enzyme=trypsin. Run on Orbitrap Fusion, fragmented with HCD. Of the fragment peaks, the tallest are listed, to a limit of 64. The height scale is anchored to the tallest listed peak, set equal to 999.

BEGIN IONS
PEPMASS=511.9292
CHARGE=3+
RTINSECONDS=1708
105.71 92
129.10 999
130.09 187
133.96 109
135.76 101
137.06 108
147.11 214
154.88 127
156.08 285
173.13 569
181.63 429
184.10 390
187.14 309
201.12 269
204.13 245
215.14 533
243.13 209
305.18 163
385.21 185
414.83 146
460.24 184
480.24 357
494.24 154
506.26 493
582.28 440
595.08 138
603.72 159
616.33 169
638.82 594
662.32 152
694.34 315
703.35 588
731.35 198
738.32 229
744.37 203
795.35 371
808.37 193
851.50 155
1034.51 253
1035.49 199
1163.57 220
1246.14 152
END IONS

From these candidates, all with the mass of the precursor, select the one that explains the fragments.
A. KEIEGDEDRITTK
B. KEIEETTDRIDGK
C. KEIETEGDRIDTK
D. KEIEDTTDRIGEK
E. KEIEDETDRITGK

Option E.

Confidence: 0.99
Interpreted peaks: 129.10 -> y1-H2O | 130.09 -> y1-NH3 | 147.11 -> y1 | 201.12 -> y4-NH3 2+ | 204.13 -> y2 | 305.18 -> y3 | 460.24 -> y8 2+ | 506.26 -> precursor-NH3 3+ | 582.28 -> y10 2+ | 638.82 -> y11 2+ | 694.34 -> b12 2+ | 703.35 -> y12 2+ | 1034.51 -> y9 | 1163.57 -> y10